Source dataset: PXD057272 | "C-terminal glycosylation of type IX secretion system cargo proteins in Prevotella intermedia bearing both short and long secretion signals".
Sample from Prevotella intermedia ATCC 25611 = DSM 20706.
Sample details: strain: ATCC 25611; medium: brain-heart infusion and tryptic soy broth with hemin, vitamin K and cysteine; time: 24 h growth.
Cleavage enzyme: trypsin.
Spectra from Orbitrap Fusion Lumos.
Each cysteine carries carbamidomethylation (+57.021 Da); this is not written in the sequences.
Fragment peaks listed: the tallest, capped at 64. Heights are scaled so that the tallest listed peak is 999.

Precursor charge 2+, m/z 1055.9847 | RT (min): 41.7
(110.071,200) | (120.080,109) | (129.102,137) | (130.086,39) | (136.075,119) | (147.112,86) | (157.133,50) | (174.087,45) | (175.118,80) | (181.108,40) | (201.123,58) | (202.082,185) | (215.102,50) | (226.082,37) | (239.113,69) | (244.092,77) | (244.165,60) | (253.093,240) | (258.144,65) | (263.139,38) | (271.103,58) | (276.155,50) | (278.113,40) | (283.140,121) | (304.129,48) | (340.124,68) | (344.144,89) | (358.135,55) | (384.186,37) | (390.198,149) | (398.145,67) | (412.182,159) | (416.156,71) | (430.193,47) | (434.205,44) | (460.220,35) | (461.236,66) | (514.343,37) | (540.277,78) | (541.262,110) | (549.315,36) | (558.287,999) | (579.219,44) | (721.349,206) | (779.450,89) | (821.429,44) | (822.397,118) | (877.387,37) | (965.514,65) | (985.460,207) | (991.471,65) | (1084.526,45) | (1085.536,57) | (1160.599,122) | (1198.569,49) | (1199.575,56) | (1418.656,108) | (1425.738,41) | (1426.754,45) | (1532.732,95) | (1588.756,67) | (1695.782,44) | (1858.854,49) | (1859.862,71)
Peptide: NSSSFGLGYNVYTYPANEK (99%)
Modifications: none
Molecular formula: C95H135N23O32
Theoretical neutral mass: 2109.9643 Da
Residues the ladder does not order: N1-S2, S3-F5, G6-L7, G8-Y9
Ion assignments: y1 +K = 147.112, y2 +E = 276.155, y3 +N = 390.198, y4 +A = 461.236, y5 +P = 558.287, y6 +Y = 721.349, y7 +T = 822.397, y8 +Y = 985.460, y9 +V = 1084.526, y10 +N = 1198.569, y12 +GY = 1418.656, y14 +GL = 1588.756, b2 +NS = 202.082, y1-18 = 129.102, y1-17 = 130.086, y2-18 = 258.144, y5-18 = 540.277, y5-17 = 541.262, b3-18 = 271.103, b4-18 = 358.135, a2 = 174.087, internal NE-18 = 226.082, internal NE = 244.092, internal VY = 263.139, internal YN = 278.113, internal PAN = 283.140, internal PANE = 412.182, internal GYNV = 434.205, immonium F = 120.080, immonium Y = 136.075, y9 iso1 = 1085.536, y10 iso1 = 1199.575